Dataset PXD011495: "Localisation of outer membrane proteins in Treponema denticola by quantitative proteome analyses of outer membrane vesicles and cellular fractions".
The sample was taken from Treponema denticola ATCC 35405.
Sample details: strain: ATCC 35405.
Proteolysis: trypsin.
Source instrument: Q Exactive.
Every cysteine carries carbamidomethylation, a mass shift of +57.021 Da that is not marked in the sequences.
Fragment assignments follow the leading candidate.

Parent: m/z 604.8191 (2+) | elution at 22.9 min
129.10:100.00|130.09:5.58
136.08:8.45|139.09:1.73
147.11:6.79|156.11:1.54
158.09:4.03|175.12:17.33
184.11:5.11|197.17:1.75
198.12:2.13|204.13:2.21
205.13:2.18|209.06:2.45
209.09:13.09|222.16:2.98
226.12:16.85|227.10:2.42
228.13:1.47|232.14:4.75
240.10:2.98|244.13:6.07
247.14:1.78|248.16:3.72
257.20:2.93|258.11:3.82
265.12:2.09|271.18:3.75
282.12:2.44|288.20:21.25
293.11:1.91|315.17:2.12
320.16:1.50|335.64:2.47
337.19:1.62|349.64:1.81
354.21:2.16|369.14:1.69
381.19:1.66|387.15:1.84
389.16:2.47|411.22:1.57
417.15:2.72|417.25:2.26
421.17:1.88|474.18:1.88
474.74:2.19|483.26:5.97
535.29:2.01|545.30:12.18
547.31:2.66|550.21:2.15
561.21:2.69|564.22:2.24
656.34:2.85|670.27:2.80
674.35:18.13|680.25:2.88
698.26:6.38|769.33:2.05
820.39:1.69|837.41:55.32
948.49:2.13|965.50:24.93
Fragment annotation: 175.12 y1, 288.20 y2, 417.25 y3, 545.30 y4, 674.35 y5, 837.41 y6, 965.50 y7, 483.26 y7 2+, 547.31 y8 2+, 244.13 b2, 535.29 b4, 158.09 y1-NH3, 271.18 y2-NH3, 656.34 y5-H2O, 820.39 y6-NH3, 474.74 y7-NH3 2+, 226.12 b2-H2O, 227.10 b2-NH3, 354.21 b3-H2O, 240.10 EQ-H2O internal, 257.20 KK internal, 258.11 EQ internal, 265.12 YE-CO internal, 293.11 YE internal, 369.14 EQE-H2O internal, 387.15 EQE internal, 421.17 YEQ internal, 136.08 immonium Y
ID: DKKYEQEIR (prob. 0.99)
Error: +3.3 ppm
Backbone bonds with an ion: 8 of 8
Protein match: Uncharacterized protein (TDE_2288, Q73KD0)
Precursor neutral mass: 1207.624 Da
Residues whose order the peaks leave open: none